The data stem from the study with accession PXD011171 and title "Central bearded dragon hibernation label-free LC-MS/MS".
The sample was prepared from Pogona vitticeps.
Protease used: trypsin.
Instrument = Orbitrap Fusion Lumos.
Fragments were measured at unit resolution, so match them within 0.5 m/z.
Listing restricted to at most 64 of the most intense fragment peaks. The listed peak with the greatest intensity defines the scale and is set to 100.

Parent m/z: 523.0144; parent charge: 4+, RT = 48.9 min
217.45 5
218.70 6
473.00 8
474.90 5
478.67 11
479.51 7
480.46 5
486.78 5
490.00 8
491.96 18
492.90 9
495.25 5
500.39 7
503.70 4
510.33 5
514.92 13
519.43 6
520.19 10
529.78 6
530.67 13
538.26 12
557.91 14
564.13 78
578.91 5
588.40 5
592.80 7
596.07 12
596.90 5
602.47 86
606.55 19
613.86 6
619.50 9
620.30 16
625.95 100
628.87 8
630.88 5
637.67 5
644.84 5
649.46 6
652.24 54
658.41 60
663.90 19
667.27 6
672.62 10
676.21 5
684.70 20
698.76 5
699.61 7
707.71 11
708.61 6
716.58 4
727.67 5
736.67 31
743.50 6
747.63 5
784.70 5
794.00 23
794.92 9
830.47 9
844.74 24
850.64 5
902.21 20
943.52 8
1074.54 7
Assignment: TNADTDGLVKMLSHKSTDR
Assignment confidence: almost certain
Runners-up: none
Molecular formula: C85H145N27O32S
Mass error: +0.7 ppm
Protein match: Dihydrolipoyl dehydrogenase (DLD, A0A6J0SFW3)
Location: 430-448
Organism: Pogona vitticeps
Order not shown by the fragments: T1-A3, G7-M11, K15-R19
Labelled peaks:
217.45 5 ?
218.70 6 ?
473.00 8 ?
474.90 5 ?
478.67 11 ?
479.51 7 ?
480.46 5 ?
486.78 5 ?
490.00 8 ?
491.96 18 ?
492.90 9 ?
495.25 5 ?
500.39 7 ?
503.70 4 ?
510.33 5 ?
514.92 13 ?
519.43 6 ?
520.19 10 ?
529.78 6 ?
530.67 13 ?
538.26 12 y9^2 or b15^3
557.91 14 ?
564.13 78 ?
578.91 5 ?
588.40 5 y5-H2O
592.80 7 ?
596.07 12 ?
596.90 5 ?
602.47 86 ?
606.55 19 y5
613.86 6 ?
619.50 9 ?
620.30 16 ?
625.95 100 ?
628.87 8 ?
630.88 5 ?
637.67 5 ?
644.84 5 ?
649.46 6 ?
652.24 54 ?
658.41 60 b7-NH3
663.90 19 ?
667.27 6 ?
672.62 10 ?
676.21 5 ?
684.70 20 ?
698.76 5 ?
699.61 7 ?
707.71 11 ?
708.61 6 ?
716.58 4 ?
727.67 5 ?
736.67 31 y13^2
743.50 6 y6
747.63 5 ?
784.70 5 ?
794.00 23 y14^2
794.92 9 ?
830.47 9 y7
844.74 24 y15^2
850.64 5 ?
902.21 20 y16^2
943.52 8 y8
1074.54 7 ?